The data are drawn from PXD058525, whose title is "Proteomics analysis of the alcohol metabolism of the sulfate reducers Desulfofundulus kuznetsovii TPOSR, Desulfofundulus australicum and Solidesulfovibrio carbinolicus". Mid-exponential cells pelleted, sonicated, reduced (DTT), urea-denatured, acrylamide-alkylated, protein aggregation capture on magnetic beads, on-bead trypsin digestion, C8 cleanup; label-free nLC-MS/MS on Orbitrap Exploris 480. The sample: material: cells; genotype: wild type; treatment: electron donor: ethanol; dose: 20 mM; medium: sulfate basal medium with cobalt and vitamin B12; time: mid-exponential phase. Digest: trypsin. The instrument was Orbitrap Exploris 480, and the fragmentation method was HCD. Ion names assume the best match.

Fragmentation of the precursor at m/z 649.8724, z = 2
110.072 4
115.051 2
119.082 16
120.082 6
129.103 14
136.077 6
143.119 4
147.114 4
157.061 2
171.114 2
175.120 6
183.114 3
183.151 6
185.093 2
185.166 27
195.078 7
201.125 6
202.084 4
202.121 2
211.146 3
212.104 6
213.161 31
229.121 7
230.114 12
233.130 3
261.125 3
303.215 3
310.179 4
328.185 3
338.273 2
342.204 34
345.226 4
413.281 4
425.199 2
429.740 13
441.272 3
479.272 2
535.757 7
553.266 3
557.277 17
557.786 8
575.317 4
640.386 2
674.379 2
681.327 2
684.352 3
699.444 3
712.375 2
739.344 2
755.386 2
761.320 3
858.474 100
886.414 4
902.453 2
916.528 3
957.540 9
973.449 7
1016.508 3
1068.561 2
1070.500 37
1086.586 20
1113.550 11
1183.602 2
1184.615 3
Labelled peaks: 143.12 [int(GL-CO)]; 171.11 [int(GL)]; 175.12 [y1+]; 183.11 [int(VT-H2O)]; 185.09 [int(PS)]; 185.17 [a2+]; 201.13 [int(VT)]; 213.16 [b2+]; 229.12 [int(VE)]; 342.20 [b3+]; 345.23 [y3+]; 413.28 [a4+]; 429.74 [y8++]; 441.27 [b4+]; 479.27 [y9++]; 575.32 [y5+]; 858.47 [y8+]; 957.54 [y9+]; 1086.59 [y10+]
First choice: LVEVPSVTEGLR - 99%
Calculated monoisotopic mass: 1297.7242 Da
Precursor mass error: +4.7 ppm
Observed mass: 1297.730 Da
Stretches of unproven order: L1-V2, P5-V7, T8-E9, G10-L11
Another precursor seems to contribute: TQPSFWQDYK [z=2] - 147.11 [y1+]; 230.11 [b2+]; 310.18 [y2+]; 553.27 [y4+]; 739.34 [y5+]; 886.41 [y6+]; 973.45 [y7+]; 1070.50 [y8+]